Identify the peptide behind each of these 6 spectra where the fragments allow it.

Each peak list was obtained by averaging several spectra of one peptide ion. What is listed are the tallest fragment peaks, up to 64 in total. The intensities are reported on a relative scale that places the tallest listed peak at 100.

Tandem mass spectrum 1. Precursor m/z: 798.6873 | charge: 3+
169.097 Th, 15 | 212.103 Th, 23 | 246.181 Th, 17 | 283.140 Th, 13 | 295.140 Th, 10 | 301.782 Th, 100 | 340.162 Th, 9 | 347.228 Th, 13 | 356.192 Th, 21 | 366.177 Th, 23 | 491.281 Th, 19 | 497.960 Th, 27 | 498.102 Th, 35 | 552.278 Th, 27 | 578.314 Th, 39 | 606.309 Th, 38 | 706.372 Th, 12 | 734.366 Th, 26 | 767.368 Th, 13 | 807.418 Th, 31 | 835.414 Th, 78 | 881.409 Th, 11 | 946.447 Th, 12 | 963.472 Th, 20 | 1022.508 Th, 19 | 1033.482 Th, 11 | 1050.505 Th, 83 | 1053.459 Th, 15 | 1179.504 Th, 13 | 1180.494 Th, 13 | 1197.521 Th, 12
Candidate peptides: {"APNTPASGANGDGSM[Oxidation]SQTQS[Formyl]GSTVK": 0.75, "APNTPASGANGDGSM[Oxidation]SQT[Formyl]QSGSTVK": 0.15, "APNTPASGANGDGSM[Oxidation]SQTQSGS[Formyl]TVK": 0.05}
Localization is not certain.
Ion assignments for the leading candidate:
y2 246.181
y3 347.228
y5 491.281
y6 606.309
y7 734.366
y8 835.414
y9 963.472
y10 1050.505
b2 169.097
b3 283.140
b6 552.278
b9 767.368
b10 881.409
b12 1053.459
b14 1197.521
y9-NH3 946.447
y10-NH3 1033.482
b4-H2O 366.177
b14-H2O 1179.504
b14-NH3 1180.494
internal PN 212.103

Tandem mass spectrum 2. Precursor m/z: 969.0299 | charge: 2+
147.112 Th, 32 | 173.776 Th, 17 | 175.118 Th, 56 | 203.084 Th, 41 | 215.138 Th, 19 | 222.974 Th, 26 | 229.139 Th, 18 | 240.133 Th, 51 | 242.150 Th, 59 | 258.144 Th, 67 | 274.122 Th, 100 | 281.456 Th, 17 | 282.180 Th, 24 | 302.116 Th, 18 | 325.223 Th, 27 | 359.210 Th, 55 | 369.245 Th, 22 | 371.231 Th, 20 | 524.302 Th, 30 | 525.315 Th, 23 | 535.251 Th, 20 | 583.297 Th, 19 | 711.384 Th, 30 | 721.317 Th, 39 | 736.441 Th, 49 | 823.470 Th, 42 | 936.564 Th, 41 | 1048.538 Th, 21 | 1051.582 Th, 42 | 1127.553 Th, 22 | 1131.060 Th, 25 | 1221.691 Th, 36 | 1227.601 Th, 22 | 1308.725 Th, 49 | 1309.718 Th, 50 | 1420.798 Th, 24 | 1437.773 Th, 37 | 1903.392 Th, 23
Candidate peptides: {"MAALIQ[Deamidated]SGLDLSPIITHR": 0.99}
Modified residues: deamidation on Q6
Calculated monoisotopic mass: 1936.0452 Da
Source protein: L-threonine 3-dehydrogenase (tdh, P07913)
Protein's organism: Escherichia coli
Ion assignments:
y1 175.118
y6 736.441
y7 823.470
y8 936.564
y9 1051.582
y11 1221.691
y12 1308.725
y13 1437.773
b2 203.084
b3 274.122
internal SGL-H2O 240.133
internal SGL 258.144
internal AALI 369.245
y12 13C 1309.718

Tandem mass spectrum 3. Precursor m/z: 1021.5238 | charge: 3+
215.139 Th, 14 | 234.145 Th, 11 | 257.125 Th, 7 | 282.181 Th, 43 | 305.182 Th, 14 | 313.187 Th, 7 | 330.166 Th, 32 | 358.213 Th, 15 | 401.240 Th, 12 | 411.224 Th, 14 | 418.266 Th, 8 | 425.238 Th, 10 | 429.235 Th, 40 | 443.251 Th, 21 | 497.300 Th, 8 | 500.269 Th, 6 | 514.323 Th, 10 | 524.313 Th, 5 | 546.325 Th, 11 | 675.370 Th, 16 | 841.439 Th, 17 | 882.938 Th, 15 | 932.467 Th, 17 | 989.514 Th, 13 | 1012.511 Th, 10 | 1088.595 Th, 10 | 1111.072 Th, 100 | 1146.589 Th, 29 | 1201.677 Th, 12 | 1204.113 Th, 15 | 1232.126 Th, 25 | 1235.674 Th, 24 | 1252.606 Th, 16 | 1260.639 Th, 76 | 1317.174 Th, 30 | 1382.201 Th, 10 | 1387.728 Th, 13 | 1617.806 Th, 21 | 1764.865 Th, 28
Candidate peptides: {"VSLELGGNAPF[Deamidated]IVFDDADLDKAVEGALASK": 0.99}
Modified residues: deamidation on F11
Calculated monoisotopic mass: 3061.5496 Da
Source protein: Succinate-semialdehyde dehydrogenase [NADP(+)] GabD (gabD, P25526)
Protein's organism: Escherichia coli
Ion assignments:
y2 234.145
y3 305.182
y4 418.266
y6 546.325
y7 675.370
y11 1088.595
y12 1201.677
y16 1617.806
y17 1764.865
y17++ 882.938
y18++ 932.467
y23++ 1204.113
y27++ 1382.201
b4 429.235
b9 841.439
y4-NH3 401.240
y25-NH3++ 1252.606
b3-H2O 282.181
b4-H2O 411.224
b5-H2O 524.313
internal GALA 313.187
internal SLE 330.166
internal SLEL 443.251

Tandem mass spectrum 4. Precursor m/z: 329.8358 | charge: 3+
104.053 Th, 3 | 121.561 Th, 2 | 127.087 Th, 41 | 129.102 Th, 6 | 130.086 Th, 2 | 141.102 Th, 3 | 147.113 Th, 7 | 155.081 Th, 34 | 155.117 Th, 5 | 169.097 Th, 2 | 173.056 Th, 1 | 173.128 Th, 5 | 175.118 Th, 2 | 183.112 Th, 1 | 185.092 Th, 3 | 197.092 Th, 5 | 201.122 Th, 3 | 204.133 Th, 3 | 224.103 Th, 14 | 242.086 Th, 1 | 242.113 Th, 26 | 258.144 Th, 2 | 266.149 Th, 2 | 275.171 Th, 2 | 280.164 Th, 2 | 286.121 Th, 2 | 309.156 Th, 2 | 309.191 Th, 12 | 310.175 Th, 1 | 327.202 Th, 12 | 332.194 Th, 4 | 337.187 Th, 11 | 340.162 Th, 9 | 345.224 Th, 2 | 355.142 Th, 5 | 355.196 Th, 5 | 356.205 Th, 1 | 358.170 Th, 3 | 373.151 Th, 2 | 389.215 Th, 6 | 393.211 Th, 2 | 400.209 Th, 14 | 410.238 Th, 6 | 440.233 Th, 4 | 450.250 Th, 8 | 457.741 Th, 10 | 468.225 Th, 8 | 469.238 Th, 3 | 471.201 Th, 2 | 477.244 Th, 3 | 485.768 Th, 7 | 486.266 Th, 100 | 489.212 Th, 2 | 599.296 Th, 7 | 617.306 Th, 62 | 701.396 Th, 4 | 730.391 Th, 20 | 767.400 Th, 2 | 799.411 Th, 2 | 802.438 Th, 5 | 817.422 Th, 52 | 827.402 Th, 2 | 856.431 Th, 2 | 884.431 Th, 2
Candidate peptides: {"GPSIM[Oxidation]PGGQK": 0.99}
Modified residues: oxidation on M5
Calculated monoisotopic mass: 986.4855 Da
Source protein: 6-phosphogluconate dehydrogenase, decarboxylating (gnd, P00350)
Protein's organism: Escherichia coli
Ion assignments:
y1 147.113
y2 275.171
y3 332.194
y4 389.215
y5 486.266
b2 155.081
b3 242.113
b4 355.196
y1-H2O 129.102
y1-NH3 130.086
y2-NH3 258.144
y5-NH3 469.238
b3-H2O 224.103
b4-H2O 337.187
a2 127.087
a4 327.202
internal SI-CO 173.128
internal SI-H2O 183.112
internal PS 185.092
internal SI 201.122
internal PGGQ 340.162
immonium M 104.053
b4 13C 356.205

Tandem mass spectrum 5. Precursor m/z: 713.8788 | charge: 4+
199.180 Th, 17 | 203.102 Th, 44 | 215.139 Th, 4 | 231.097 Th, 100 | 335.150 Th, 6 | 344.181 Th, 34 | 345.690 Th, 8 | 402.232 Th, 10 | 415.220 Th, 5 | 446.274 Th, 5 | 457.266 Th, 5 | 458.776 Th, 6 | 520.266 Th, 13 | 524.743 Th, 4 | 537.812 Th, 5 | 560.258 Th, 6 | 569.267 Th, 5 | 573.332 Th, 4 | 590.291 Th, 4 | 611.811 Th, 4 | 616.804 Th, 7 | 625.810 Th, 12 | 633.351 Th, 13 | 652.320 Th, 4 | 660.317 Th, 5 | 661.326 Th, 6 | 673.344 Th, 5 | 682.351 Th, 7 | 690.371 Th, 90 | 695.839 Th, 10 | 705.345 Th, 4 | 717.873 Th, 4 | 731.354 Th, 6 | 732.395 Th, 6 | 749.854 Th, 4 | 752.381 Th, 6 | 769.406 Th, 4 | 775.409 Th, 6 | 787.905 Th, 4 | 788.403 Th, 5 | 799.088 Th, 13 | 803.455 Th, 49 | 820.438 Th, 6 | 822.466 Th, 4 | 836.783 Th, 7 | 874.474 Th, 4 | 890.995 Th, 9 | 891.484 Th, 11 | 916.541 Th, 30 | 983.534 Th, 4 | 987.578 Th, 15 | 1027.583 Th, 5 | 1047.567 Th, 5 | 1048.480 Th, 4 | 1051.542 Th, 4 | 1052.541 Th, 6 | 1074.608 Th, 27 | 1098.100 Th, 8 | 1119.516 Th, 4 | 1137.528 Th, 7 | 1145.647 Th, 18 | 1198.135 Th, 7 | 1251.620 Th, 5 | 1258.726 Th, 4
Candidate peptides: {"TEIIAETGAGQHGVASALASALLGLK[Carboxymethyl]C[Carbamidomethyl]R": 0.60, "something else": 0.40}
Ion assignments:
y2 335.150
y17++ 891.484
b2 231.097
b3 344.181
b4 457.266
a2 203.102
internal IAET 415.220

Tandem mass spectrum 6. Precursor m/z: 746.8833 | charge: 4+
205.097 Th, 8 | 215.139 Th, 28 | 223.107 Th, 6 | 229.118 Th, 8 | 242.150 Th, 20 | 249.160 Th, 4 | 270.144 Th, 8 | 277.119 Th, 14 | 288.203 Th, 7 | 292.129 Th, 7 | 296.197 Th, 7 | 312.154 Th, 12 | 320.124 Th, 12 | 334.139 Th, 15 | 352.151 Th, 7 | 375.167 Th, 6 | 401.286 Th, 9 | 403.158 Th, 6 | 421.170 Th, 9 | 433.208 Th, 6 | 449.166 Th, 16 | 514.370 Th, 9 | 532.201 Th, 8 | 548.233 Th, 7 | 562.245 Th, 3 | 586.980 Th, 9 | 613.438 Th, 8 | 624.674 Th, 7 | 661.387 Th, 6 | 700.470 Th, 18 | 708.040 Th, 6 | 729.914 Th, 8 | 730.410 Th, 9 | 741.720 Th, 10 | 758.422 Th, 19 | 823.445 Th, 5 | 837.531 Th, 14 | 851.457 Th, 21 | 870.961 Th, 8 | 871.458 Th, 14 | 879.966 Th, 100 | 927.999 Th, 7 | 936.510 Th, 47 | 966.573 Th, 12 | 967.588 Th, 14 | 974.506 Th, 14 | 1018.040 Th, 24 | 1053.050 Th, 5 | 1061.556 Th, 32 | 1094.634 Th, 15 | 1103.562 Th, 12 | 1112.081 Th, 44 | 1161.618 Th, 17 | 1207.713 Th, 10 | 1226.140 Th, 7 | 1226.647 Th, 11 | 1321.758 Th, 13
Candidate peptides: {"LTNGF[Deamidated]EVTSYIGGEGHNLQEHSVILIR": 0.99}
Modified residues: deamidation on F5
Calculated monoisotopic mass: 2983.5039 Da
Source protein: Small ribosomal subunit protein uS12 (rpsL, P0A7S3)
Protein's organism: Escherichia coli
Ion assignments:
y2 288.203
y3 401.286
y4 514.370
y5 613.438
y6 700.470
y7 837.531
y8 966.573
y9 1094.634
y10 1207.713
y11 1321.758
y11++ 661.387
y12++ 729.914
y13++ 758.422
y15++ 851.457
y16++ 879.966
y16+++ 586.980
y17++ 936.510
y17+++ 624.674
y18++ 1018.040
y19++ 1061.556
y19+++ 708.040
y20++ 1112.081
y20+++ 741.720
y21++ 1161.618
y22++ 1226.140
b2 215.139
y16-H2O++ 870.961
y16-NH3++ 871.458
y17-NH3++ 927.999
y19-NH3++ 1053.050
y20-NH3++ 1103.562
b3-NH3 312.154
internal EV 229.118
internal LQ 242.150
internal NGF[Deamidated] 320.124
internal TSY-H2O 334.139
internal TSY 352.151
internal TNGF[Deamidated] 421.170
internal NGF[Deamidated]E 449.166
y12++ 13C 730.410
y8 13C 967.588
y22++ 13C 1226.647

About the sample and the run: The sample derives from Escherichia coli. Fragmentation used: HCD.